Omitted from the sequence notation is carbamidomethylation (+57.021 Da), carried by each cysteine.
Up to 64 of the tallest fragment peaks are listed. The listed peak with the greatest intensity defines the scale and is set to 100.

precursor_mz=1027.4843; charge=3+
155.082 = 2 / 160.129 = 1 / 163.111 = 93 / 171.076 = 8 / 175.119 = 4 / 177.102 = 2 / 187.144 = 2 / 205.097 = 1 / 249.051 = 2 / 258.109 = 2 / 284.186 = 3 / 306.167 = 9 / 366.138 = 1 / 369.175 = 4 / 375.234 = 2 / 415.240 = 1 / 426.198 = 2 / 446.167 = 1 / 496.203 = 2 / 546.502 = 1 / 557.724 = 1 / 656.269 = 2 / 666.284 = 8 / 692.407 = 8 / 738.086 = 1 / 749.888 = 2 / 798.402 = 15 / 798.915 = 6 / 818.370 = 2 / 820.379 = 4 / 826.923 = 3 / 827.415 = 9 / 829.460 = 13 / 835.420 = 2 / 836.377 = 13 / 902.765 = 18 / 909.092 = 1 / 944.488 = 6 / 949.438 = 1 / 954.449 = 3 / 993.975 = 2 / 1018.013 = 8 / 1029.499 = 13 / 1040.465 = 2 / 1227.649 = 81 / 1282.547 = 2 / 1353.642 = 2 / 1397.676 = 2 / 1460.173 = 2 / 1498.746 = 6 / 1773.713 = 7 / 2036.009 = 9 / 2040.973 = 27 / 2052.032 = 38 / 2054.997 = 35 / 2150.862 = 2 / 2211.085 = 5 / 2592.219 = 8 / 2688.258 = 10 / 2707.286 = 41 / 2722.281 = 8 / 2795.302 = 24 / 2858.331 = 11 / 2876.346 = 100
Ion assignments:
175.119 → y1 +R
375.234 → y3 +VT
692.407 → y6 +GFL
829.460 → y7 +H
415.240 → y7^2
944.488 → y8 +D
1227.649 → y11 +PSV
1498.746 → y14 +P(+15.99)GT
749.888 → y14^2
798.402 → y15^2 +P
826.923 → y16^2 +G
2040.973 → y20
2211.085 → y22 +GL
1353.642 → y27^2
2876.346 → y29 +P(+15.99)G
205.097 → b2 +GF
1040.465 → b11
2592.219 → y26-NH3
2688.258 → y27-H2O
2858.331 → y29-H2O
177.102 → a2
155.082 → GP internal
171.076 → P(+15.99)G internal
369.175 → PP(+15.99)GT internal
446.167 → PGSM(+15.99)G internal
496.203 → PP(+15.99)GP(+15.99)D internal
Rank 1: GFP(+15.99)GPP(+15.99)GP(+15.99)DGLPGSM(+15.99)GPP(+15.99)GTPSVDHGFLVTR
How sure: 0.20
Also possible: GFP(+15.99)GP(+15.99)P(+15.99)GPDGLPGSM(+15.99)GPP(+15.99)GTPSVDHGFLVTR, probability 0.20
The peaks do not settle the modification site.
Measured neutral mass: 3079.431 Da

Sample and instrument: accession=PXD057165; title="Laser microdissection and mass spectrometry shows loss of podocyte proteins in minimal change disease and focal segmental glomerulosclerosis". Material from Homo sapiens was analysed. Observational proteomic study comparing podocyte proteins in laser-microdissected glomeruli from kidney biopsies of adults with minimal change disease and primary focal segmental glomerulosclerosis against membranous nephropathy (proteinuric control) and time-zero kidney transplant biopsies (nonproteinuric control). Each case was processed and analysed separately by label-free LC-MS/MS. Recorded for this sample: material: kidney glomeruli (laser-microdissected, FFPE biopsy); clinical group: primary focal segmental glomerulosclerosis. The protease used was trypsin. Tandem mass spectra were obtained on Q Exactive.